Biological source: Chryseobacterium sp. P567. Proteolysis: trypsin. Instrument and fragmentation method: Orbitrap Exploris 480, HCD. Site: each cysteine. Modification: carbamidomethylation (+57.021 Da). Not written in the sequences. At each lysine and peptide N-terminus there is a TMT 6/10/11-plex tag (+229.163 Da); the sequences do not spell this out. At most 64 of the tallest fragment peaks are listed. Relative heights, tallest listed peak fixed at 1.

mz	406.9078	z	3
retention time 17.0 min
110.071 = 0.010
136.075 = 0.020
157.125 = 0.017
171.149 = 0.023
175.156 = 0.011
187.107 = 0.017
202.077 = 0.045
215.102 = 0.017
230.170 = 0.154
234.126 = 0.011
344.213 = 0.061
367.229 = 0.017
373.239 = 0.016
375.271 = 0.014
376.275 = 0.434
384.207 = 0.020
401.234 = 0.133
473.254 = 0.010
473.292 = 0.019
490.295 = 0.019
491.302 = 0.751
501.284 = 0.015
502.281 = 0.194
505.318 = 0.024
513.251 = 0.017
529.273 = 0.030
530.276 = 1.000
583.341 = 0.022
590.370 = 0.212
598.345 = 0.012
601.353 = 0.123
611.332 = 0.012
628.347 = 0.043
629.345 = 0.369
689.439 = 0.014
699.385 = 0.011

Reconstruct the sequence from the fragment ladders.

The precursor's neutral mass is 1217.702 Da, given m/z 406.9078 and charge 3+.

y series from the C-terminal end, starting value H2O + H+ (19.018):
y1 376.275: +357.257 = K(+229.16)
y2 491.302: +115.027 = D
y3 590.370: +99.068 = V
y4 689.439: +99.069 = V
From the end of the y ladder to the whole peptide (MH+): 529.27 = possibly H + Y, or N + W, after taking off the terminal +229.16

b ladder, starting at 1.007 for a proton, read from the N-terminus:
b1 344.213: +343.206 = N with the terminal +229.16
b2 401.234: +57.021 = G
b3 530.276: +129.042 = E
b4 629.345: +99.069 = V
Last b ion to MH+ minus water: 571.35 = an unread stretch

This spectrum was matched to NGEVVDK, which has a computed mass of 1217.702 Da.

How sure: very strong
Fragment ions: 187.11 -> internal VD-CO, 215.10 -> internal VD, 230.17 -> cleaved tag, 344.21 -> b1+, 373.24 -> a2+, 376.28 -> y1+, 384.21 -> b2-NH3+, 401.23 -> b2+, 473.29 -> y2-H2O+, 491.30 -> y2+, 502.28 -> a3+, 513.25 -> b3-NH3+, 530.28 -> b3+, 590.37 -> y3+, 601.35 -> a4+, 611.33 -> b4-H2O+, 629.35 -> b4+, 689.44 -> y4+